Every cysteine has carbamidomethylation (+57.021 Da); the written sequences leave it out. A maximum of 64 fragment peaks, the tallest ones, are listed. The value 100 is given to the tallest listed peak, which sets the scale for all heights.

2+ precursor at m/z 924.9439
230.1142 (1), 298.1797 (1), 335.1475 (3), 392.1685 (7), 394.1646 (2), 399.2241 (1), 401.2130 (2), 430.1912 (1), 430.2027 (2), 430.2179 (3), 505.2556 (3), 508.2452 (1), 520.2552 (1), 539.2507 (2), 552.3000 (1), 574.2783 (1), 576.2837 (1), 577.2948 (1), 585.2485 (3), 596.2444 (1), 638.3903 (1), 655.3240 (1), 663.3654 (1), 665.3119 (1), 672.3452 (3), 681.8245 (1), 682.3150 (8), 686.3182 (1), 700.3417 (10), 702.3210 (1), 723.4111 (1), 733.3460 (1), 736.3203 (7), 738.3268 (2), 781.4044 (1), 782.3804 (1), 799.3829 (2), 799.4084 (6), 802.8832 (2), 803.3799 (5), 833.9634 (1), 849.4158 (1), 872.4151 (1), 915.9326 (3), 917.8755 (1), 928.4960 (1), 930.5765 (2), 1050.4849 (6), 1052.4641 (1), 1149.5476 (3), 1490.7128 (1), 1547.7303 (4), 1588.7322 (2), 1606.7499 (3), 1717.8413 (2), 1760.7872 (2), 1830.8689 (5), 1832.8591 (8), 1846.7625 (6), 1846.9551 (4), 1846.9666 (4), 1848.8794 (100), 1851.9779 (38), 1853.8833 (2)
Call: MLGGAGNVVSNLCALGCR (confident)
Formula: C74H129N25O24S3
Precursor mass error: -3.9 ppm
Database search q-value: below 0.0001
Source protein: Bifunctional protein HldE (hldE, B2UNE1)
Position in protein: 52-69
Taxon: Akkermansia muciniphila
Residues the ladder does not order: N7-V8, S10-N11, C17-R18
Explained peaks: prec (1848.8794), b8 (700.3417), y3 (392.1685), y6 (736.3203), y9 (1050.4849), b9 (799.4084), y15 (1547.7303), prec-H2O(2+) (915.9326), y10 (1149.5476), y4 (505.2556), a8 (672.3452), y2 (335.1475), b5 (430.2179), y16(2+) (802.8832), y17 (1717.8413), y5 (576.2837), b9-H2O (781.4044), y7 (849.4158), y12(2+) (681.8245), b9-NH3 (782.3804), y14 (1490.7128)

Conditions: The biological source of the sample is Akkermansia muciniphila ATCC BAA-835. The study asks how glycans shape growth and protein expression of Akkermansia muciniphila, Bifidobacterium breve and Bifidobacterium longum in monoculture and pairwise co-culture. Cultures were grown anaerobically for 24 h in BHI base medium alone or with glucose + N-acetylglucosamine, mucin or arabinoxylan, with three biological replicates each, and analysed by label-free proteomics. Experimental condition: strain: ATCC BAA-835; treatment: monoculture; medium: BHI base medium; material: cell pellet; time: 24 h. For digestion, trypsin was used. Instrument = timsTOF Pro.